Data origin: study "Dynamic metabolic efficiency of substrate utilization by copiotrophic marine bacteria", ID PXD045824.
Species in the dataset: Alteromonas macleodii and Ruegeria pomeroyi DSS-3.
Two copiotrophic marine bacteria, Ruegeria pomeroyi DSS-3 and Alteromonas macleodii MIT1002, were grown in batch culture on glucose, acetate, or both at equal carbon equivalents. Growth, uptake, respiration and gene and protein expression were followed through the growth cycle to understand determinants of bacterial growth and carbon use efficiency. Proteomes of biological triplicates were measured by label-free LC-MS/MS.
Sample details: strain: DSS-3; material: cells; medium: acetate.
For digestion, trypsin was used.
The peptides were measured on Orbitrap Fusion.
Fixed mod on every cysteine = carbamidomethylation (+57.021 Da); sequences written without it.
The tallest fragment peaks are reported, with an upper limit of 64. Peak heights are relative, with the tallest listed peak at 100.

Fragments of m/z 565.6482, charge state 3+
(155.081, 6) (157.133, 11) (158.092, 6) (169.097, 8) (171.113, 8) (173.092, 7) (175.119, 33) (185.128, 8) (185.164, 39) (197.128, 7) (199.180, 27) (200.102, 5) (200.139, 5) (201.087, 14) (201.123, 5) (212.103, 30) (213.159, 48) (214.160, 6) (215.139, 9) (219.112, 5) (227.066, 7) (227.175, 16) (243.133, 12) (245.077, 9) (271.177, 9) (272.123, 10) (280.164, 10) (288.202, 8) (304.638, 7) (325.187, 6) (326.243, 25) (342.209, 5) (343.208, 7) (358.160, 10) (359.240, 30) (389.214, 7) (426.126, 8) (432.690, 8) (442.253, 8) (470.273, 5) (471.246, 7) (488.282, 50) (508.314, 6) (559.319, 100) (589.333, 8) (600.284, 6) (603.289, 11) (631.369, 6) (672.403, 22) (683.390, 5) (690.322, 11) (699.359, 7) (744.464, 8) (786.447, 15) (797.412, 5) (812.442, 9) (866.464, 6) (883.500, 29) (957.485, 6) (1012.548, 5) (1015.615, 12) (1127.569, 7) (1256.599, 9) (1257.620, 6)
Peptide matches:
#1 VLLIEDEPNIAEAIR	0.99
Chemical formula: C75H127N19O25; Monoisotopic mass: 1693.9251 Da; Mass error: -1.3 ppm; Explained intensity: 79%; Cleavages seen: 13 of 14; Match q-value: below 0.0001; Species: Ruegeria pomeroyi; Neutral mass: 1693.923 Da
Peaks accounted for: {"157.13": "int(IA-CO)", "158.09": "y1-NH3", "173.09": "int(AE-CO)", "175.12": "y1", "185.13": "int(IA)", "185.16": "a2", "199.18": "int(LL-CO)", "201.09": "int(AE)", "212.10": "int(PN)", "213.16": "b2", "214.16": "b2 isotope", "215.14": "int(IE-CO)", "227.07": "int(ED-H2O)", "227.18": "int(LL)", "243.13": "int(IE)", "245.08": "int(ED)", "271.18": "y2-NH3", "272.12": "int(AEA)", "280.16": "y5++", "288.20": "y2", "325.19": "int(PNI)", "326.24": "b3", "342.21": "y3-NH3", "358.16": "int(IED)", "359.24": "y3", "442.25": "y8++", "470.27": "y4-H2O", "471.25": "int(LIED)", "488.28": "y4", "559.32": "y5", "672.40": "y6", "683.39": "b6", "786.45": "y7", "812.44": "b7", "866.46": "y8-NH3", "883.50": "y8", "1012.55": "y9", "1127.57": "y10", "1256.60": "y11"}